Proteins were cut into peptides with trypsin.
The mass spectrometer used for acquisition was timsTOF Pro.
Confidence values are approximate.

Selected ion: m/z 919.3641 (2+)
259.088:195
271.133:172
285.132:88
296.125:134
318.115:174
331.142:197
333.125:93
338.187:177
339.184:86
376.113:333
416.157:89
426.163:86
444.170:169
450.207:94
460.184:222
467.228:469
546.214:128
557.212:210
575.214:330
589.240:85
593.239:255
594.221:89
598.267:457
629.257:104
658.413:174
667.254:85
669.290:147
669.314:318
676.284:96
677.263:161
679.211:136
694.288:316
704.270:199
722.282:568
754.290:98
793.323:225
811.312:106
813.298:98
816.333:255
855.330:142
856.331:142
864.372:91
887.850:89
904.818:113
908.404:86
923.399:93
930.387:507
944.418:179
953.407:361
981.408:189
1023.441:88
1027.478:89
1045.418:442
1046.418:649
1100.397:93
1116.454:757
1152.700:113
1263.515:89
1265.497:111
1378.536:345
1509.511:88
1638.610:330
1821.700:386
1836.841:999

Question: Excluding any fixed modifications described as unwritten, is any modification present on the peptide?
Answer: Yes; oxidation on M11.

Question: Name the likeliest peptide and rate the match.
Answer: GAAMEDFADNM[+15.9949]AMEYR
Conf.: 0.99

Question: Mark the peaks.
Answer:
| m/z | ion |
|---|---|
| 338.187 | y2 |
| 467.228 | y3 |
| 598.267 | y4 |
| 669.314 | y5 |
| 816.333 | y6 |
| 930.387 | y7 |
| 1045.418 | y8 |
| 1116.454 | y9 |
| 1263.515 | y10 |
| 1378.536 | y11 |
| 754.290 | y12^2+ |
| 1638.610 | y13 |
| 855.330 | y14^2+ |
| 331.142 | b4 |
| 460.184 | b5 |
| 575.214 | b6 |
| 722.282 | b7 |
| 793.323 | b8 |
| 981.408 | y8-CH4SO |
| 811.312 | y13-NH3^2+ |
| 557.212 | b6-H2O |
| 704.270 | b7-H2O |
| 694.288 | a7 |
| 333.125 | int NM[+15.9949]A |

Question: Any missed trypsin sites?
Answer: Missed sites: 0.